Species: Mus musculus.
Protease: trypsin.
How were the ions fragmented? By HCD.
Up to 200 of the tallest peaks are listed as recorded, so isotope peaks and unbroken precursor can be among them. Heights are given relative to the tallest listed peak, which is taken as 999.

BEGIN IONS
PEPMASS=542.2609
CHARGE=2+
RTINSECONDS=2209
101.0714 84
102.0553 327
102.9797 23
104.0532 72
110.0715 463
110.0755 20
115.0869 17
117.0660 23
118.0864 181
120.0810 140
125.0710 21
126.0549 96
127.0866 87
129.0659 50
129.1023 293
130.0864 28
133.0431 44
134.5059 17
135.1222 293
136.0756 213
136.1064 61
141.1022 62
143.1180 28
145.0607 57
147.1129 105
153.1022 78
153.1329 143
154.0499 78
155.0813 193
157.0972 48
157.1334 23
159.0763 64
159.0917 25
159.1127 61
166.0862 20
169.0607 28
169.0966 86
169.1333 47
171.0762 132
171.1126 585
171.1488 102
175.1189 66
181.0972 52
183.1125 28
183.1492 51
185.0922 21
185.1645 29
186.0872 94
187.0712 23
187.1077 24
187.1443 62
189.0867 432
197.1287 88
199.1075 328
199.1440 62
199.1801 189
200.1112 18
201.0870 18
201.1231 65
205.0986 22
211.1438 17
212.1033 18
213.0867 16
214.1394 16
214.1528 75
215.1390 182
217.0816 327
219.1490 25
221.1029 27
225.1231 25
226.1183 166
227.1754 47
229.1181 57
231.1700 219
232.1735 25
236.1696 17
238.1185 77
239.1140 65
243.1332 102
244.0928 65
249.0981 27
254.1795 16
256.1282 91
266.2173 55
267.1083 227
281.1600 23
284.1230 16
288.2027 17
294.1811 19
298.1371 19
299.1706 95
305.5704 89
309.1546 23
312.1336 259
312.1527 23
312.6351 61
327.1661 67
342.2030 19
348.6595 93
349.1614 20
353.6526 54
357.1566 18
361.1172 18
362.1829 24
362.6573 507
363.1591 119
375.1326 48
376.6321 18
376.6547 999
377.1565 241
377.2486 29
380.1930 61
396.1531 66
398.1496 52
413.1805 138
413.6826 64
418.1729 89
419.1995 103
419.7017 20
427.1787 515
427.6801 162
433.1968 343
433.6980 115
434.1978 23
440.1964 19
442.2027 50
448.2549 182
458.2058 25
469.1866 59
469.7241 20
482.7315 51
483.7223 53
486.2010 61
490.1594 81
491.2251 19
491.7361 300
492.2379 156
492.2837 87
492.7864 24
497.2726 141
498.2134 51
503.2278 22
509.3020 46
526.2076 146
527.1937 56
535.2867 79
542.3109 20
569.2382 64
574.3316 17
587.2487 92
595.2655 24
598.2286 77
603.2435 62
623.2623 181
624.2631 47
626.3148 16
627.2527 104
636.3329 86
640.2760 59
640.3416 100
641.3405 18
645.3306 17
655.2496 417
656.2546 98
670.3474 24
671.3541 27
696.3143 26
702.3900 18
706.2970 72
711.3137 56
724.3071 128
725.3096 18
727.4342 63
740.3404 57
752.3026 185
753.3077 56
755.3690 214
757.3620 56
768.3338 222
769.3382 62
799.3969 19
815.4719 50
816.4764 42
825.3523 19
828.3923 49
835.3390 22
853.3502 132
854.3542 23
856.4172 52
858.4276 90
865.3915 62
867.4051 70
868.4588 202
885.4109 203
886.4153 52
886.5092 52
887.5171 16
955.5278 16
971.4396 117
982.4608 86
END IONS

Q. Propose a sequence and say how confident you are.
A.
- TPGAMEHELV, secure, 99%

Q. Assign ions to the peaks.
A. imm E at 102.0553, imm M at 104.0532, imm H at 110.0715, y1+ at 118.0864, a2+ at 171.1126, b2-H2O+ at 181.0972, b2+ at 199.1075, b2+ isotope at 200.1112, internal-PGA at 226.1183, y2+ at 231.1700, y2+ isotope at 232.1735, b3-H2O+ at 238.1185, b3+ at 256.1282, a4+ at 299.1706, b4-H2O+ at 309.1546, b4+ at 327.1661, y3-H2O+ at 342.2030, b7-H2O++ at 353.6526, internal-PGAM at 357.1566, internal-HEL-H2O at 362.1829, b7++ at 362.6573, b7++ isotope at 363.1591, internal-HEL at 380.1930, internal-EHE at 396.1531, internal-MEH at 398.1496, b8-H2O++ at 418.1729, b8++ at 427.1787, b8++ isotope at 427.6801, b5-H2O+ at 440.1964, b5+ at 458.2058, internal-AMEH at 469.1866, y9-H2O++ at 482.7315, b9++ at 483.7223, internal-PGAME at 486.2010, y9++ at 491.7361, y9++ isotope at 492.2379, y4+ at 497.2726, internal-MEHE at 527.1937, b6-H2O+ at 569.2382, b6+ at 587.2487, internal-PGAMEH at 623.2623, internal-PGAMEH isotope at 624.2631, y5+ at 626.3148, a7+ at 696.3143, b7-H2O+ at 706.2970, b7+ at 724.3071, b7+ isotope at 725.3096, a8+ at 825.3523, y7+ at 828.3923, b8-H2O+ at 835.3390, b8+ at 853.3502, b8+ isotope at 854.3542, y8-H2O+ at 867.4051, y8+ at 885.4109, y8+ isotope at 886.4153, y9+ at 982.4608

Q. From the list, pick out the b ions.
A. b2, b3, b4, b5, b6, b7, b8 and b9.